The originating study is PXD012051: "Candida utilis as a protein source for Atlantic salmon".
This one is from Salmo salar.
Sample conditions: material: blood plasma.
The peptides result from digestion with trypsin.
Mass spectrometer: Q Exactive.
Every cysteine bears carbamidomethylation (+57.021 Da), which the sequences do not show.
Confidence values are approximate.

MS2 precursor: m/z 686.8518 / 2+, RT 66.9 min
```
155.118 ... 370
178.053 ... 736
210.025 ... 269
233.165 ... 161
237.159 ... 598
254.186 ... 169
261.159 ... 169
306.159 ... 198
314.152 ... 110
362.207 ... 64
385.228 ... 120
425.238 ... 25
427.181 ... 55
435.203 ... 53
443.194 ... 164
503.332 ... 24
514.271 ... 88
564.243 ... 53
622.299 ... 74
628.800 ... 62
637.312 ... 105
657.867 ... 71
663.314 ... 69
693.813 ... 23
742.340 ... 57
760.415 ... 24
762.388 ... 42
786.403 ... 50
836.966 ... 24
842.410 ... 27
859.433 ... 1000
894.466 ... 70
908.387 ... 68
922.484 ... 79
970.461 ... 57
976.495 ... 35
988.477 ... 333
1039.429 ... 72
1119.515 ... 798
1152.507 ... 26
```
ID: (+26.02)-VKMEPVVEEMR
Estimated probability: 0.55
Not ruled out: something unlisted [0.45]
Explained peaks: 237.159 b(2)-17 | 254.186 b(2) | 306.159 y(2) | 385.228 b(3) | 425.238 int EPVV | 435.203 y(3) | 514.271 b(4) | 564.243 y(4) | 663.314 y(5) | 762.388 y(6) | 842.410 y(7)-17 | 859.433 y(7) | 970.461 y(8)-18 | 988.477 y(8) | 1119.515 y(9)